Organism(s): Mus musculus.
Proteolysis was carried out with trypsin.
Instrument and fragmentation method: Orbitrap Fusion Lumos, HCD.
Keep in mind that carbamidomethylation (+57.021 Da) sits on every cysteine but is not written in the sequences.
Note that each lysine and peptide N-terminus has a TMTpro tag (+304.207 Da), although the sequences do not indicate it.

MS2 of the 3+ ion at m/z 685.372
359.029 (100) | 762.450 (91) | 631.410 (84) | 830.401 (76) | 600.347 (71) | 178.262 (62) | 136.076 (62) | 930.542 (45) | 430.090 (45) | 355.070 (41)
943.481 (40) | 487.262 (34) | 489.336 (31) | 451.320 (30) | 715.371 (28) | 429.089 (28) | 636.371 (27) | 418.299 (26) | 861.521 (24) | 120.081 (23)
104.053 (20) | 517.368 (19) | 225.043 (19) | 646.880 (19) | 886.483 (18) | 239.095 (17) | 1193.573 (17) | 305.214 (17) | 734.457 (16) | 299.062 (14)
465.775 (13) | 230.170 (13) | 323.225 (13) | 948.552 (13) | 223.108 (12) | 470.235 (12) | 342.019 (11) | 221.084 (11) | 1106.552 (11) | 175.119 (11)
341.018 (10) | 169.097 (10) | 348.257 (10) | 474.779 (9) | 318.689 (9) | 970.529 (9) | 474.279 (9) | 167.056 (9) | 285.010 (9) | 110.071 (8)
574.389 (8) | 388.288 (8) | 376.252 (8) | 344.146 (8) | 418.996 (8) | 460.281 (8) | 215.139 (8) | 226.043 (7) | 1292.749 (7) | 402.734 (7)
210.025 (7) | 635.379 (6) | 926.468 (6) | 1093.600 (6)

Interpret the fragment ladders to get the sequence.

The neutral mass calculated from the precursor m/z 685.372 and charge 3+ is 2053.094 Da.

y series read C-terminus first; origin at water plus a proton (19.018):
y1 175.119: +156.101 = R
y? 487.262: +312.143 = a gap of unknown composition
y? 600.347: +113.085 = L/I
y? 715.371: +115.024 = D
y? 830.401: +115.030 = a gap consistent with D
y? 943.481: +113.080 = L/I
y? 1106.552: +163.071 = Y
y? 1193.573: +87.021 = S
Final y -> MH+: 860.53 = a gap of unknown composition

b-ion ladder, read starting at the N-terminus, from a single proton (1.007):
b1 418.299: +417.292 = L/I with the terminal +304.21
b2 517.368: +99.069 = V
b3 574.389: +57.021 = G
b4 631.410: +57.021 = G
b5 762.450: +131.040 = M
b6 861.521: +99.071 = V
b7 948.552: +87.031 = S

Putting the steps together: LVGGMVSYL[115.030]DL[312.143]R. This is not a full sequence. L stands for leucine or isoleucine, which have the same mass.

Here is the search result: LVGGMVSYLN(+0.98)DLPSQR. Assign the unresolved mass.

- N(+0.98): calculated 115.027, observed 115.030
- PSQ: calculated 312.143, observed 312.143
Peptide mass: 2053.084 Da (calculated).

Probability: 99%
Peak assignments: y1 = 175.119 | y4 = 487.262 | y5 = 600.347 | y6 = 715.371 | y7 = 830.401 | y8 = 943.481 | y9 = 1106.552 | y10 = 1193.573 | b1 = 418.299 | b2 = 517.368 | b3 = 574.389 | b4 = 631.410 | b5 = 762.450 | b6 = 861.521 | b7 = 948.552 | y4-17 = 470.235 | b7-18 = 930.542 | b8-18 = 1093.600 | a5 = 734.457 | internal LN(+0.98)D = 344.146 | imm. M = 104.053 | imm. Y = 136.076 | cleaved tag = 305.214